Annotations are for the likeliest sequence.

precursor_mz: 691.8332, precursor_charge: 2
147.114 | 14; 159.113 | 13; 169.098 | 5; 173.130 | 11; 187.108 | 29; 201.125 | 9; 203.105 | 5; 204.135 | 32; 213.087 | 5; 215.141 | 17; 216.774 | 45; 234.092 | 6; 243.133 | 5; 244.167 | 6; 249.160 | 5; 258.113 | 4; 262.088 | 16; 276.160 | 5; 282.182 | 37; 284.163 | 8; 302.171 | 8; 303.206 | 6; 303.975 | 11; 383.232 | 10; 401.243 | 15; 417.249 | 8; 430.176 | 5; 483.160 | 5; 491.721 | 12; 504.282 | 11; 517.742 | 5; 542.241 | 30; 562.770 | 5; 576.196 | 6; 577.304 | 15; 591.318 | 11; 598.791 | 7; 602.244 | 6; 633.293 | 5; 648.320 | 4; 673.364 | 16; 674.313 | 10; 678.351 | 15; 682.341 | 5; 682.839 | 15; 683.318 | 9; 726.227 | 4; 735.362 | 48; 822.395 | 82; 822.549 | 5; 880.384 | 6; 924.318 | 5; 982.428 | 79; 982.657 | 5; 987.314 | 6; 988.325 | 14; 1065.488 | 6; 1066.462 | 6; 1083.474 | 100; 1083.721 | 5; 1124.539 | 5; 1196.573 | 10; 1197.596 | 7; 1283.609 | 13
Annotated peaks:
ion	m/z
y1 +K	147.114
y2 +G	204.135
y3 +V	303.206
y4 +N	417.249
y5 +S	504.282
y6 +S	591.318
y7 +S	678.351
y8 +G	735.362
y9 +S	822.395
y10 +C(cam)	982.428
y10^2	491.721
y11 +T	1083.474
y11^2	542.241
y12 +I	1196.573
y12^2	598.791
y13 +S	1283.609
b2 +VS	187.108
b4 +IT	401.243
y11-18	1065.488
y11-17	1066.462
y13-18^2	633.293
b2-18	169.098
b3-18	282.182
b4-18	383.232
a2	159.113
p-18^2	682.839
p-17^2	683.318
int. SI-28	173.130
int. SI	201.125
int. IT	215.141
int. TC(cam)-28	234.092
int. TC(cam)	262.088
int. SIT-18	284.163
int. SIT	302.171
Rank 1: VSITC(cam)SGSSSNVGK (prob. 99%)
Modifications: carbamidomethylation on C5
Monoisotopic mass: 1381.6507 Da
Error: +0.8 ppm
Share of listed intensity explained: 75%
Protein: Ig lamda chain variable region (A0A6B9SEE4)
Protein positions: 20-33
Taxon: Bos taurus
Neutral mass: 1381.652 Da
Stretches of unproven order: none

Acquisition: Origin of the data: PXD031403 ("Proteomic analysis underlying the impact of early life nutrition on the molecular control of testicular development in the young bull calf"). The specimen is from Bos taurus. Holstein bull calves were fed a high or moderate plane of nutrition for the first 12 weeks of life. Testes parenchyma proteomes were compared to see how early life nutrition affects testicular development. Cleavage enzyme: trypsin. Instrument used: Q Exactive. Fragmentation used: HCD.